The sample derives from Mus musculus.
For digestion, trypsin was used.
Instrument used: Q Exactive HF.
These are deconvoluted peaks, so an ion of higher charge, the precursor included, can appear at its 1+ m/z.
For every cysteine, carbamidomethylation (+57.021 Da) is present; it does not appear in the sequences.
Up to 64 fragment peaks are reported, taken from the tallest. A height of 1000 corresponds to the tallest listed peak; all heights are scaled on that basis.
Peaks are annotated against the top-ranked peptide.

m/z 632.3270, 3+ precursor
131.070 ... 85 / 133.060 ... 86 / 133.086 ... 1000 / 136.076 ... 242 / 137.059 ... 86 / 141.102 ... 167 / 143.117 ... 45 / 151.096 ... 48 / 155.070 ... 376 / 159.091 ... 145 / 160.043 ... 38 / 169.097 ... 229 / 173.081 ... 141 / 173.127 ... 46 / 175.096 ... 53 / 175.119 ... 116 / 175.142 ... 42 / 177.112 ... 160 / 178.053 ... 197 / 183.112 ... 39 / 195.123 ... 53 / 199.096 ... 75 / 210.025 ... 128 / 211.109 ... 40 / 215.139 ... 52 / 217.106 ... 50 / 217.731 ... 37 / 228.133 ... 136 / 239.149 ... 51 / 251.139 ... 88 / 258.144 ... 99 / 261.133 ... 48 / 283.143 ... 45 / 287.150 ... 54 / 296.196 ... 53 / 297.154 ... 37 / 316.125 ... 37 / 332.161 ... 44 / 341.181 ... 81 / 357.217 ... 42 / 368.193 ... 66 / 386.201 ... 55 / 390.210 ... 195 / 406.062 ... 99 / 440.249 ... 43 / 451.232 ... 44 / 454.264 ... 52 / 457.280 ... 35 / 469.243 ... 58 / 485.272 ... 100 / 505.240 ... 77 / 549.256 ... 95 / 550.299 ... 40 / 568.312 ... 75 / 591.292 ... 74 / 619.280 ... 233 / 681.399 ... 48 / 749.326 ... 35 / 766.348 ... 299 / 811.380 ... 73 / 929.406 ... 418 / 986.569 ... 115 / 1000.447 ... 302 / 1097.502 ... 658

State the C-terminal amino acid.
The residue is arginine (R).

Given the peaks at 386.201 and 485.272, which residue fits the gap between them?
The gap comes to 99.071. The residue that fits is valine (V), residue mass 99.068.

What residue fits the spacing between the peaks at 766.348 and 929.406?
The step is 163.058; tyrosine (Y) has residue mass 163.063 and matches it.

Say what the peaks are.
immonium Y (136.08) | y1 (175.12) | b2-NH3 (211.11) | b2 (228.13) | int SAV (258.14) | b3-H2O (297.15) | int PAY (332.16) | b4-H2O (368.19) | b4 (386.20) | y3 (390.21) | a5 (457.28) | b5 (485.27) | y4 (505.24) | y9++ (549.26) | y5 (619.28) | b7-H2O (681.40) | y6-NH3 (749.33) | y6 (766.35) | y7 (929.41) | y8 (1000.45) | y9 (1097.50)

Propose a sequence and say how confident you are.
VQSAVITVPAYFNDSQR (high)

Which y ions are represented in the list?
y1, y3, y4, y5, y6, y7, y8 and y9.

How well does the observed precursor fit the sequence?
The calculated m/z comes out at 632.3268, for an error of +0.4 ppm.

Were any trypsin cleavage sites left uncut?
None were missed.